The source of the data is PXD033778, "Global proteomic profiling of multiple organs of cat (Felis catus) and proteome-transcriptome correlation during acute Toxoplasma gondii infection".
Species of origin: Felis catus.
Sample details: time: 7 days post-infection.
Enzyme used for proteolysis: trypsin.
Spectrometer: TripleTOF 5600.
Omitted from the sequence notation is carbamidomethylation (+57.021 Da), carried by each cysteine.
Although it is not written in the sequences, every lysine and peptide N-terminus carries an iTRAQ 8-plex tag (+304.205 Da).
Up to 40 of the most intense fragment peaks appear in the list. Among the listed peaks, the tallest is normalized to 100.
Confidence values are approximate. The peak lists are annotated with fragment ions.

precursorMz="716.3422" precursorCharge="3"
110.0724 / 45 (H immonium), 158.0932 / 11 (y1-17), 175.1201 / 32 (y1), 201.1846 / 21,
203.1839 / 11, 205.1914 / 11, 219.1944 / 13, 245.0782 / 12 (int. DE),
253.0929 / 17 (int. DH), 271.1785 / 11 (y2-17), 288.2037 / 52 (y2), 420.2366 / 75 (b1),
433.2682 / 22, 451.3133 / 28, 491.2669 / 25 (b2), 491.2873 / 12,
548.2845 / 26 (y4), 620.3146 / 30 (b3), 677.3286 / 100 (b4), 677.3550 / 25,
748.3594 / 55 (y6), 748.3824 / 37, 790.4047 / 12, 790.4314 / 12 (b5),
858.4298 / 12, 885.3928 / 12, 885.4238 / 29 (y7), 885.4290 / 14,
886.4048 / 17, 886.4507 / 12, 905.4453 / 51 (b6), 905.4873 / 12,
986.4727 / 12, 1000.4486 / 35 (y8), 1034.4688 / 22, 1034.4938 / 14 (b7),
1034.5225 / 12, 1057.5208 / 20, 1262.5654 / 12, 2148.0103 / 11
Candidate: DAEGLDEIDHAEMELR
P(correct): 0.99
Lower-ranked matches: none found
Calculated monoisotopic mass: 2146.0155 Da
Mass error: -5.0 ppm
Share of listed intensity explained: 64%
Bond coverage: 13 of 15
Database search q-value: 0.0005
Protein match: Calcium-transporting ATPase (ATP2B4, A0ABI7YRU4)
Precursor neutral mass: 2146.005 Da
Residues the ladder does not order: A11-E12, M13-E14